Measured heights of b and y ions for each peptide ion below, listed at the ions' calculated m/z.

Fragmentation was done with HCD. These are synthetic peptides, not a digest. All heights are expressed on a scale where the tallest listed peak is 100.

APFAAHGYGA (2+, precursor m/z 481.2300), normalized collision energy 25
147.076,6.0 [y2]
169.097,19.0 [b2]
310.140,2.0 [y3]
316.166,6.0 [b3]
326.664,1.0 [b7(2+)]
367.161,2.0 [y4]
387.203,3.0 [b4]
397.185,10.0 [y8(2+)]
408.195,6.0 [b8(2+)]
436.706,9.0 [b9(2+)]
445.711,100.0 [y9(2+)]
458.240,3.0 [b5]
504.220,5.0 [y5]
575.257,7.0 [y6]
595.299,3.0 [b6]
646.294,21.0 [y7]
652.320,2.0 [b7]
793.363,49.0 [y8]
815.383,6.0 [b8]
890.416,7.0 [y9]

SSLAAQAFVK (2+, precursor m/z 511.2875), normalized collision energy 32
147.113,10.0 [y1]
175.071,20.0 [b2]
246.181,8.0 [y2]
288.155,16.0 [b3]
332.195,2.0 [y6(2+)]
359.193,6.0 [b4]
393.250,12.0 [y3]
424.255,3.0 [y8(2+)]
430.230,1.0 [b5]
464.287,14.0 [y4]
592.345,15.0 [y5]
663.382,69.0 [y6]
734.420,100.0 [y7]
847.504,23.0 [y8]
934.536,2.0 [y9]

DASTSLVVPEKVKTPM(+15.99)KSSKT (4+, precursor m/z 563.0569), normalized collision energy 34
120.066,21.9 [y1]
187.071,100.0 [b2]
248.160,7.3 [y2]
274.103,17.1 [b3]
335.193,2.4 [y3]
397.707,9.8 [y7(2+)]
422.225,7.3 [y4]
448.231,2.4 [y8(2+)]
452.257,9.8 [b13(3+)]
492.941,39.0 [y13(3+)]
525.964,9.8 [y14(3+)]
550.320,2.4 [y5]
558.987,2.4 [y15(3+)]
561.813,2.4 [y10(2+)]
596.682,4.9 [y16(3+)]
625.692,9.8 [y17(3+)]
625.860,9.8 [y11(2+)]
659.375,2.4 [y18(3+)]
688.385,7.3 [y19(3+)]
690.382,4.9 [y12(2+)]
738.908,70.8 [y13(2+)]
788.442,26.8 [y14(2+)]
794.408,9.8 [y7]
837.977,17.1 [y15(2+)]
894.519,4.9 [y16(2+)]
895.455,4.9 [y8]
938.035,9.8 [y17(2+)]
1023.550,4.9 [y9]

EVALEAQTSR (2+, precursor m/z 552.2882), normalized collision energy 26
175.119,5.0 [y1]
229.118,31.0 [b2]
262.151,5.0 [y2]
300.155,26.0 [b3]
363.199,17.0 [y3]
402.714,14.0 [y7(2+)]
413.239,6.0 [b4]
491.257,20.0 [y4]
542.282,5.0 [b5]
562.294,76.0 [y5]
691.337,100.0 [y6]
804.421,39.0 [y7]
875.458,87.0 [y8]

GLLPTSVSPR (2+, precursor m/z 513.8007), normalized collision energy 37
171.113,37.0 [b2]
175.119,4.0 [y1]
272.172,6.0 [y2]
284.197,3.0 [b3]
359.204,9.0 [y3]
372.206,27.0 [y7(2+)]
458.272,8.0 [y4]
545.304,43.0 [y5]
646.352,44.0 [y6]
743.405,100.0 [y7]
856.489,4.0 [y8]

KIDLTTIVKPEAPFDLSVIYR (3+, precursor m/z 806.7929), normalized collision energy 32
175.119,13.1 [y1]
242.186,11.5 [b2]
338.182,8.2 [y2]
357.213,18.0 [b3]
451.266,9.8 [y3]
470.297,9.8 [b4]
550.335,9.8 [y4]
555.303,26.2 [y9(2+)]
571.345,9.8 [b5]
590.822,11.5 [y10(2+)]
619.871,3.3 [b11(2+)]
637.367,29.5 [y5]
655.390,9.8 [b12(2+)]
672.393,14.8 [b6]
703.869,31.1 [y12(2+)]
750.451,54.1 [y6]
767.917,24.6 [y13(2+)]
785.477,26.2 [b7]
817.451,4.9 [y14(2+)]
834.964,3.3 [b15(2+)]
865.478,27.9 [y7]
873.993,3.3 [y15(2+)]
884.545,31.1 [b8]
924.517,6.6 [y16(2+)]
975.041,9.8 [y17(2+)]
1012.546,18.0 [y8]
1031.583,4.9 [y18(2+)]
1089.096,23.0 [y19(2+)]
1109.599,100.0 [y9]
1145.638,9.8 [y20(2+)]
1180.636,27.9 [y10]
1309.679,13.1 [y11]
1406.731,91.8 [y12]
1534.826,11.5 [y13]
1633.895,4.9 [y14]

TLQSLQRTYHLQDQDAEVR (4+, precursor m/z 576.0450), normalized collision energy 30
175.119,10.0 [y1]
215.139,21.0 [b2]
274.187,25.0 [y2]
359.180,1.0 [y6(2+)]
403.230,6.0 [y3]
430.230,1.0 [b4]
474.267,18.0 [y4]
480.723,2.0 [y8(2+)]
537.265,1.0 [y9(2+)]
589.294,14.0 [y5]
605.794,6.0 [y10(2+)]
614.825,2.0 [b10(2+)]
624.650,4.0 [y15(3+)]
653.661,37.0 [y16(3+)]
696.347,100.0 [y17(3+)]
717.353,13.0 [y6]
734.042,17.0 [y18(3+)]
792.910,2.0 [b13(2+)]
832.380,20.0 [y7]
879.930,4.0 [y14(2+)]
936.472,5.0 [y15(2+)]
960.438,19.0 [y8]
979.988,7.0 [y16(2+)]
1073.522,9.0 [y9]

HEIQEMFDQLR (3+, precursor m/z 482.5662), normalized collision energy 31
175.119,11.0 [y1]
254.629,8.0 [b4(2+)]
267.109,26.0 [b2]
288.203,7.0 [y2]
319.151,3.0 [b5(2+)]
339.682,5.0 [y5(2+)]
380.193,23.0 [b3]
416.262,36.0 [y3]
508.251,29.0 [b4]
531.289,62.0 [y4]
637.294,75.0 [b5]
678.357,100.0 [y5]
768.334,13.0 [b6]
809.397,15.0 [y6]
938.440,5.0 [y7]

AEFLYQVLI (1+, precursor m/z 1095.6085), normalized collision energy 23
348.155,8.0 [b3]
461.239,14.0 [b4]
472.313,9.0 [y4]
624.303,18.0 [b5]
635.376,4.0 [y5]
752.361,39.0 [b6]
851.430,100.0 [b7]
964.514,59.0 [b8]

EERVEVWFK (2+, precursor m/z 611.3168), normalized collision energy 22
147.113,37.0 [y1]
294.181,40.0 [y2]
464.730,4.0 [b7(2+)]
480.261,14.0 [y3]
482.274,15.0 [y7(2+)]
538.264,7.0 [b8(2+)]
546.795,100.0 [y8(2+)]
579.329,16.0 [y4]
643.305,21.0 [b5]
742.373,21.0 [b6]
928.452,56.0 [b7]
1075.521,52.0 [b8]